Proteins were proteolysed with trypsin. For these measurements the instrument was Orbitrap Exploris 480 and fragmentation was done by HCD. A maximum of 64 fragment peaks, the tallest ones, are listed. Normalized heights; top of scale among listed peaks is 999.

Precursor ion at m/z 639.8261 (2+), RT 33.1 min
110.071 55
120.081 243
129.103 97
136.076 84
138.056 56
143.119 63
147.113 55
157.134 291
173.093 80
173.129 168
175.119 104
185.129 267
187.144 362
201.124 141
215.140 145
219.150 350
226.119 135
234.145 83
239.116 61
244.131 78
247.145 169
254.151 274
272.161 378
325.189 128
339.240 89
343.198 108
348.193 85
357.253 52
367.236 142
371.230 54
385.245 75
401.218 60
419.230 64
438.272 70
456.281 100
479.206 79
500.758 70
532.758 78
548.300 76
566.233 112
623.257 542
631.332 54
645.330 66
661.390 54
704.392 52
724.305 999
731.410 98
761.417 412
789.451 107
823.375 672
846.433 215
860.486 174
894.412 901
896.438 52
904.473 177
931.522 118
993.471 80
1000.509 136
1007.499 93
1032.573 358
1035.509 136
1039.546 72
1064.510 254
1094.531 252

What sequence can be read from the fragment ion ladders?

The precursor is at m/z 639.8261, its charge is 2+, and its neutral mass is 1277.638 Da.

y series, C-terminal end first, starting from the mass of water plus a proton (19.018):
y1 175.119: +156.101 = R
y 479.206: +304.087 = an unassigned stretch
y 566.233: +87.027 = S
y 623.257: +57.024 = G
y 724.305: +101.048 = T
y 823.375: +99.070 = V
y 894.412: +71.037 = A
y 1007.499: +113.087 = L/I
y 1094.531: +87.032 = S
Intact peptide (MH+) less the final y ion: 184.11 = tentatively A + L/I, order unknown

We read the b series from the N-terminus, starting from a proton (1.007):
b2 185.129: +184.122 = tentatively A + L/I, order unknown
b3 272.161: +87.032 = S
b4 385.245: +113.084 = L/I
b5 456.281: +71.036 = A

Together the steps give [184.122 Da]SLAVTGS[304.087 Da]R, with each open stretch written as its mass. L stands for leucine or isoleucine, which have the same mass.

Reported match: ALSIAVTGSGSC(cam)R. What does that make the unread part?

- AL: calculated 184.121, observed 184.122
- GSC(cam): calculated 304.084, observed 304.087
The peptide's calculated mass is 1277.640 Da.

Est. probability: 0.99
Peak annotations:
724.305: y(7)
894.412: y(9)
823.375: y(8)
623.257: y(6)
272.161: b(3)
157.134: a(2)
254.151: b(3)-H2O
185.129: b(2)
1094.531: y(11)
173.129: internal-LS-CO
367.236: b(4)-H2O
201.124: internal-LS
566.233: y(5)
175.119: y(1)
456.281: b(5)
1007.499: y(10)
479.206: y(4)
385.245: b(4)
438.272: b(5)-H2O
371.230: internal-SIAV
357.253: a(4)